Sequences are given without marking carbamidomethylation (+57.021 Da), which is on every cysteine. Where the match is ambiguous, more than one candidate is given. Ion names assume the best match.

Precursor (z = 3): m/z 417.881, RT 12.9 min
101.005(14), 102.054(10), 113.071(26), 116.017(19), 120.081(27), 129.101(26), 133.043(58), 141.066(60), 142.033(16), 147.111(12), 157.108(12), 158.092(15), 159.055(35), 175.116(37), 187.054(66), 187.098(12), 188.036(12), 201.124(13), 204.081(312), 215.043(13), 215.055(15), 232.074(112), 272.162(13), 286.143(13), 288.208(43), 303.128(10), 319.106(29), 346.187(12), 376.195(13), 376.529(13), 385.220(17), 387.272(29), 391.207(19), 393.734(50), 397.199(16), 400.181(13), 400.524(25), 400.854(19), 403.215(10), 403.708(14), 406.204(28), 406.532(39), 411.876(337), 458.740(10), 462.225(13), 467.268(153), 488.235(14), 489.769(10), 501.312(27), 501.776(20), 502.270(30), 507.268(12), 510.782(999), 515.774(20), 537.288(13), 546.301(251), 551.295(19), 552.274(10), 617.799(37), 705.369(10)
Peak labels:
102.054: immonium E
120.081: immonium F
133.043: a1
157.108: y1-H2O
158.092: y1-NH3
175.116: y1
204.081: a2
232.074: b2
288.208: y2
303.128: b5-NH3²⁺
319.106: b3
385.220: y6-NH3²⁺
387.272: y3
391.207: SFR internal
393.734: y6²⁺
411.876: precursor-H2O³⁺
467.268: y7²⁺
501.312: y4
501.776: y8-H2O²⁺
502.270: y8-NH3²⁺
510.782: y8²⁺
537.288: y9-H2O²⁺
546.301: y9²⁺
Proposed sequence: CASFRENVLR
Posterior probability: 99%
Elemental formula: C52H86N18O16S
Matched intensity: 78%
Backbone bonds with an ion: 8 of 9
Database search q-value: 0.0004
From protein: Serotransferrin (TF, Q29443)
Location: 38-47
Precursor neutral mass: 1250.621 Da

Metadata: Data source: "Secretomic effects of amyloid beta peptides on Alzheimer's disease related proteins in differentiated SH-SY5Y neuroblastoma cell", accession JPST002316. Sample organism: Homo sapiens. Experimental condition: strain: SH-SY5Y; material: culture medium (secretome); treatment: none; medium: DMEM with 10% FBS; method: nanoLC ZenoTOF 7600 DDA. The proteins underwent trypsin digestion. Fragmentation was carried out by HCD.